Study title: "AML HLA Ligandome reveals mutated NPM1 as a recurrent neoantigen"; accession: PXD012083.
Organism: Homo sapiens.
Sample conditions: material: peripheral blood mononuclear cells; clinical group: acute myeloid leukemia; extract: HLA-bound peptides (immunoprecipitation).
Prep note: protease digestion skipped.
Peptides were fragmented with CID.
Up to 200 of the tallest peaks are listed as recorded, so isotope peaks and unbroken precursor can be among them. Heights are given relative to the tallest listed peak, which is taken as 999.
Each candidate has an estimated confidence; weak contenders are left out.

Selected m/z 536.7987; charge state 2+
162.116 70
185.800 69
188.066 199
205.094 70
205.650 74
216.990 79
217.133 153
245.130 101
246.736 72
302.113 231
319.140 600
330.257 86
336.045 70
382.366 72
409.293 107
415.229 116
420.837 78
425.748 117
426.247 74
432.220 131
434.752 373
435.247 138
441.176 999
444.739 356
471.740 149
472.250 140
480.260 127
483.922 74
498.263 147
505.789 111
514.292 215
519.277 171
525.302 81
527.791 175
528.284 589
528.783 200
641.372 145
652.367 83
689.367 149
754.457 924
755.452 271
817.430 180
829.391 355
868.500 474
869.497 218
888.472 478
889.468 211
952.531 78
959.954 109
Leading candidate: IAAQRTINW - confident, 99%
PTMs: none; Elemental formula: C48H77N15O13; Theoretical neutral mass: 1071.5825 Da; Mass error: +0.3 ppm; Intensity explained: 58%; Cleavages seen: 7 of 8; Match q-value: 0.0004; From protein: E3 ubiquitin-protein ligase UBR4 (UBR4, Q5T4S7); Location: 3282-3290; Measured neutral mass: 1071.583 Da; Order taken from the database: R5-T6
Explained peaks:
b7 754.46
y2 319.14
p-NH3^2+ 528.28
y7 888.47
b8 868.50
b8^2+ 434.75
y7^2+ 444.74
y2-NH3 302.11
b8 M+1 869.50
y7 M+1 889.47
p-NH3^2+ M+1 528.78
y6 817.43
p-H2O^2+ 527.79
y8-NH3^2+ 471.74
y5 689.37
b6 641.37
y3 432.22
y8^2+ 480.26
b8-H2O^2+ 425.75
b8-H2O^2+ M+1 426.25
y1 205.09